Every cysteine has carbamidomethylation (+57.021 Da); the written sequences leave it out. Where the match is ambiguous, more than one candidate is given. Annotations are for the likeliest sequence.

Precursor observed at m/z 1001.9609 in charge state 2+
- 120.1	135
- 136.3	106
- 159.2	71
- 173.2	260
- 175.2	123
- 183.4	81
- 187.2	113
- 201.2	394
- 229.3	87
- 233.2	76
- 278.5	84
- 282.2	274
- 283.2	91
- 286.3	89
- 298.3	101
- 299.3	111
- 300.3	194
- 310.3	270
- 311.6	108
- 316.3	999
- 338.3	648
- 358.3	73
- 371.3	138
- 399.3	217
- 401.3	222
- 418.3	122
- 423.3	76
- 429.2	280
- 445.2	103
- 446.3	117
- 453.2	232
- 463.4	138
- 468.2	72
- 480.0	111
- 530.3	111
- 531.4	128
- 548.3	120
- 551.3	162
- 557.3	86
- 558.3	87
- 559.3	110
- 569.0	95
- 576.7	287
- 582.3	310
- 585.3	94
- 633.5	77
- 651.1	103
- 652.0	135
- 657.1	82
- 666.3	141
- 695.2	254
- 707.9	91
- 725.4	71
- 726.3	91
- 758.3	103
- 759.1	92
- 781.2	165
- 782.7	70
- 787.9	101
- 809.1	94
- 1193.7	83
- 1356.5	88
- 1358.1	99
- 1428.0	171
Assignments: {"120.1": "imm. F", "136.3": "imm. Y", "173.2": "a2", "175.2": "y1", "183.4": "b2-18", "201.2": "b2", "298.3": "b3-18", "316.3": "b3", "338.3": "y2", "401.3": "a4", "429.2": "b4", "453.2": "y3", "548.3": "a5", "558.3": "b5-18", "582.3": "y4", "657.1": "y10(2+)", "695.2": "y5", "787.9": "y12(2+)"}
Best candidate: SLDLFN(deam)CEITNLEDYR
Probability: 50%
Alternatives: SLDLFNCEITN(deam)LEDYR 35%; SLDLFNCEITNLEDYR via the M+1 peak 10%
Organism: Mus musculus; Measured neutral mass: 2001.907 Da

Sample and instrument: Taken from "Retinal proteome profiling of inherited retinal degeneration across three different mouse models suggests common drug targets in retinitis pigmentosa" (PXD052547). The sample under study is from Mus musculus. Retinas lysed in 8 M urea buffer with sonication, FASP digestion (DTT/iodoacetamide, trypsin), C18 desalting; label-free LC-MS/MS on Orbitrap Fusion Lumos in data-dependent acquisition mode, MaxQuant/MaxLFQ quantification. Sample conditions: material: retina; genotype: RhoP23H/WT heterozygous; health: retinitis pigmentosa model (autosomal dominant). The digest was prepared with trypsin. Precursors were fragmented using HCD; instrument: Orbitrap Fusion Lumos. Fragment masses are of low resolution, good to about 0.5 m/z.